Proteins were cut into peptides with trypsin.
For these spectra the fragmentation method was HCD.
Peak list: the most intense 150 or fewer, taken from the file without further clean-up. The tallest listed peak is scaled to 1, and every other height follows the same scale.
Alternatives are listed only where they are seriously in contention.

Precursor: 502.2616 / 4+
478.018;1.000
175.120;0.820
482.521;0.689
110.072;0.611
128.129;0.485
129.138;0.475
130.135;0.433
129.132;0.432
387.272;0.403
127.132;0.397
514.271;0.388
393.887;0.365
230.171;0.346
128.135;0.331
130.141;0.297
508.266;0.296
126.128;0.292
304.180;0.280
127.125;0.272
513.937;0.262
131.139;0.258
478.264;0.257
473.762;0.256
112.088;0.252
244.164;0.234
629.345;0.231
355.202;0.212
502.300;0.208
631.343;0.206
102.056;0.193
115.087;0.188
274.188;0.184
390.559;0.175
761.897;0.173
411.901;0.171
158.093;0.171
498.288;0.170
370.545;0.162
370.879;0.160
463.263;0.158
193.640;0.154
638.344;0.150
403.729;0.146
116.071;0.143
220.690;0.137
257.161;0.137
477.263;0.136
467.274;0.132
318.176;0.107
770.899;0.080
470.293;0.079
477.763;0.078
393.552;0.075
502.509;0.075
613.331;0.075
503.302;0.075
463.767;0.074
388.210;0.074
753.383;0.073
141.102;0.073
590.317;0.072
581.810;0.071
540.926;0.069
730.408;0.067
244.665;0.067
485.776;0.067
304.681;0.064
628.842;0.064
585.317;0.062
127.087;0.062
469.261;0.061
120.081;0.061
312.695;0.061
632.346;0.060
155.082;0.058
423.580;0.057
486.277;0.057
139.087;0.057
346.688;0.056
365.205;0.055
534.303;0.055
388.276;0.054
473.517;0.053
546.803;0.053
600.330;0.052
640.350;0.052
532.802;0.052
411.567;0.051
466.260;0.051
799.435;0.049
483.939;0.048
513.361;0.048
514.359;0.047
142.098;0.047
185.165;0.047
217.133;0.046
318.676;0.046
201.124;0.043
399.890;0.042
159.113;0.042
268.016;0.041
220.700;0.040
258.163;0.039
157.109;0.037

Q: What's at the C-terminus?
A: Arginine [R].

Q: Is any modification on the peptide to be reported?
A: Yes, it bears a TMT 6/10/11-plex tag on the N-terminus and phosphorylation on S8.

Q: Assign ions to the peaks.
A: 175.120 (y1 +R) | 274.188 (y2 +V) | 387.272 (y3 +L) | 631.343 (y5 +ED) | 730.408 (y6 +V) | 540.926 (y13^3) | 193.640 (b1^2 +[+229.1629]-R) | 355.202 (b4^2 +EHG) | 403.729 (b5^2 +P) | 477.263 (b6^2 +F) | 370.545 (b7^3 +R) | 157.109 (y1-18) | 158.093 (y1-17) | 257.161 (y2-17) | 613.331 (y5-18) | 799.435 (y7-98) | 600.330 (y10-98^2) | 628.842 (y11-98^2) | 761.897 (y13-98^2) | 498.288 (b2-17) | 318.176 (b3-17^2) | 346.688 (b4-17^2) | 546.803 (b7-17^2) | 102.056 (imm(E)) | 110.072 (imm(H)) | 112.088 (imm(R-17)) | 120.081 (imm(F)) | 230.171 (tag ion) | 126.128 (reporter ion) | 127.125 (reporter ion) | 127.132 (reporter ion) | 128.129 (reporter ion) | 128.135 (reporter ion) | 129.132 (reporter ion) | 129.138 (reporter ion) | 130.135 (reporter ion) | 130.141 (reporter ion) | 131.139 (reporter ion) | 258.163 (y2-17 iso1) | 318.676 (b3-17^2 iso1) | 370.879 (b7^3 iso1) | 388.276 (y3 iso1) | 477.763 (b6^2 iso1) | 632.346 (y5 iso1)

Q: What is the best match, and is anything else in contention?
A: [+229.1629]-REHGPFRS[+79.9663]VEDLVR [high, 99%]